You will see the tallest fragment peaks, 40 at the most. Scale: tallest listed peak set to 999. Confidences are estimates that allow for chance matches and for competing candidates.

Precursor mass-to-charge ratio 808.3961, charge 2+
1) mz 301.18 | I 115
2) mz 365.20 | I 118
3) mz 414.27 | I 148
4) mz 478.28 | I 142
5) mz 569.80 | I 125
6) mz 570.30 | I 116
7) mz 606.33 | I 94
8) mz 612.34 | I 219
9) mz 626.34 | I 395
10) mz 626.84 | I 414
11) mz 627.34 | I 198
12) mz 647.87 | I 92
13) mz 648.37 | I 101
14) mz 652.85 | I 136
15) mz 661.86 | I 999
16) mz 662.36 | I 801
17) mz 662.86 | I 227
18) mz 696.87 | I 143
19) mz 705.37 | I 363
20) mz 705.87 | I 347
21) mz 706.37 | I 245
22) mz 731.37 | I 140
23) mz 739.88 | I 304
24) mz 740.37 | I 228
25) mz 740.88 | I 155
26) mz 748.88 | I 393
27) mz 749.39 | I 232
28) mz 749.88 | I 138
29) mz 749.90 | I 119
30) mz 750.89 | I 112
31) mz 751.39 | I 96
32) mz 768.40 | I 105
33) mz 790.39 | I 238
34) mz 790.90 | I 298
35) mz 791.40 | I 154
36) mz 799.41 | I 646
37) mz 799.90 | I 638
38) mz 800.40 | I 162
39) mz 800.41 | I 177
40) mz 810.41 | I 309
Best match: DGKIKHEDTNLASST
Est. probability: 75%
Close rivals: DGKLKHEDTNLASST (confidence 20%)
The I/L forms fit the peaks equally well.
Precursor neutral mass: 1614.778 Da
Interpreted peaks for the first candidate:
- b3, 301.18
- y4, 365.20
- b4, 414.27
- y5, 478.28
- b11^2, 626.34
- b12^2, 661.86
- b13^2, 705.37
- b14^2, 748.88
- b7-H2O or y8-H2O, 790.39
- precursor-H2O^2, 799.41

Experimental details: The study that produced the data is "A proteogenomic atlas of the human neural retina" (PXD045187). The sample analysed here came from Homo sapiens. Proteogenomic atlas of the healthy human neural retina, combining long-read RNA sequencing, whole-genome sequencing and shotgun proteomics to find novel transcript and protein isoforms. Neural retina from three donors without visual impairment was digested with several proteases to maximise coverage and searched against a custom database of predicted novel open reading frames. Conditions of this sample: material: neural retina; clinical group: healthy (no visual impairment). For digestion, chymotrypsin was used. Instrument used: timsTOF Pro 2. Fragment masses are of low resolution, good to about 0.5 m/z.